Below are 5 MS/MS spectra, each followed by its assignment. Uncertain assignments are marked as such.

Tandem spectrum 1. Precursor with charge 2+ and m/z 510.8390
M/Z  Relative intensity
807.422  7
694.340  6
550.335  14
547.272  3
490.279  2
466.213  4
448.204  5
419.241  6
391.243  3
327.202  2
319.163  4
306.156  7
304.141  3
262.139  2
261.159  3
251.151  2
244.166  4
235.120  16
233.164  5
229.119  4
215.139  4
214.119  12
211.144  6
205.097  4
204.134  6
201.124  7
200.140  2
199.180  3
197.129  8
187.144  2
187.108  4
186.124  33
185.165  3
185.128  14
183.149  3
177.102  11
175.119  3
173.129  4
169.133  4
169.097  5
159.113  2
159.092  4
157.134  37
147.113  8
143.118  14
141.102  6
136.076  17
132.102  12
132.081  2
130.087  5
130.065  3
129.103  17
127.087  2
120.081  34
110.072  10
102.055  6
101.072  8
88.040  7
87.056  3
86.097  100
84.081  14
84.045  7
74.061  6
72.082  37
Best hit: none found
Precursor neutral mass: 1019.663 Da

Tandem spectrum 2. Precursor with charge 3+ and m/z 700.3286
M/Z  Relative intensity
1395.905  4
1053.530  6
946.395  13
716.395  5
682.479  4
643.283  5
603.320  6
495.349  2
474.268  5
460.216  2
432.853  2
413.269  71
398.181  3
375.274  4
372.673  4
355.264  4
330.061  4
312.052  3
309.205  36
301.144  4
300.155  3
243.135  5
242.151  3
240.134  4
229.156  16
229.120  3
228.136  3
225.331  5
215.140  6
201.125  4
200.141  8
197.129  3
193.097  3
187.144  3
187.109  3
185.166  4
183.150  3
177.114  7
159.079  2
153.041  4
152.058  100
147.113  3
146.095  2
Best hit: none found
Precursor neutral mass: 2097.964 Da

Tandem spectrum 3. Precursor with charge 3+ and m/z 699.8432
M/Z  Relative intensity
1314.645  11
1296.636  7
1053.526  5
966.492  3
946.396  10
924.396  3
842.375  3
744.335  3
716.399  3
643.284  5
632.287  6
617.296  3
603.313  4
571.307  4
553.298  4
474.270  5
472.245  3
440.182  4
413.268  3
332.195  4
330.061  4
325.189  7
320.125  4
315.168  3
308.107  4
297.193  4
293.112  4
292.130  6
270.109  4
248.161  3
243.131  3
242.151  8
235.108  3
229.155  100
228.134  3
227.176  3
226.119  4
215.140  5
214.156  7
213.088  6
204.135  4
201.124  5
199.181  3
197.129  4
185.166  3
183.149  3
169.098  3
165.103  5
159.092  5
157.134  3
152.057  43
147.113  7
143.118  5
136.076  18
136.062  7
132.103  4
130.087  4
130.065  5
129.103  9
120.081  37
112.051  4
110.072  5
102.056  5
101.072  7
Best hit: unknown
Precursor neutral mass: 2096.508 Da

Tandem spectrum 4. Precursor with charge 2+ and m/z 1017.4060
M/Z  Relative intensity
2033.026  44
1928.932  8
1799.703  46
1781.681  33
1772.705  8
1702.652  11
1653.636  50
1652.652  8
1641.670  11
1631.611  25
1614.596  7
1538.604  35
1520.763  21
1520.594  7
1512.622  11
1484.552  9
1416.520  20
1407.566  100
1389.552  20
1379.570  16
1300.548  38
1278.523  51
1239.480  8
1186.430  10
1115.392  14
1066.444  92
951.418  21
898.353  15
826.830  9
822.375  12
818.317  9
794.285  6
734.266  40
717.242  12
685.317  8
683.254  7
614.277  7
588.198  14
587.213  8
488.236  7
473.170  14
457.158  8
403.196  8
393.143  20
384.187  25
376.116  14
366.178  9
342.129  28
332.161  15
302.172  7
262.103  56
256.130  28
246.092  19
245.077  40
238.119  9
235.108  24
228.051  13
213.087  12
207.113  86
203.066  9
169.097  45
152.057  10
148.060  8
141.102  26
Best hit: no peptide assigned
Precursor neutral mass: 2032.797 Da

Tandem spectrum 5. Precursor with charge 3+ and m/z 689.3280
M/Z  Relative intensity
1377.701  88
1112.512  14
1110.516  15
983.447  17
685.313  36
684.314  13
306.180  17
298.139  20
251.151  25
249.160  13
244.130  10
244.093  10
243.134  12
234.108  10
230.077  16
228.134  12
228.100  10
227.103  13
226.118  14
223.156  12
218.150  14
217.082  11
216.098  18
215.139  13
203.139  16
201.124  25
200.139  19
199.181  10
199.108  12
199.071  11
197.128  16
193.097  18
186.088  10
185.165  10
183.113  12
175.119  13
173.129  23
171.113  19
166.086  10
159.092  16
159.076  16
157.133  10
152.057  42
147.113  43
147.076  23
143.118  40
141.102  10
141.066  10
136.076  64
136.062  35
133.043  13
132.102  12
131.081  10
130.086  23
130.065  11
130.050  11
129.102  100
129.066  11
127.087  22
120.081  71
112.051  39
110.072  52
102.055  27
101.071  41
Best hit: no confident match
Precursor neutral mass: 2064.962 Da

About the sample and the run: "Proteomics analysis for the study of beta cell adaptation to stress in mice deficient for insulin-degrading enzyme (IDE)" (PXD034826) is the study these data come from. Organism(s): Mus musculus. The study asks how deficiency of insulin-degrading enzyme (IDE) affects protein homeostasis and the unfolded protein response in pancreatic beta cells. Islets from three IDE knockout and three wild-type non-obese diabetic (NOD) mice were compared by label-free proteomics, each sample injected three times. Proteins were subjected to digestion with trypsin. The data come from timsTOF. Fragment m/z values are singly charged equivalents where a charge could be assigned, and as recorded otherwise.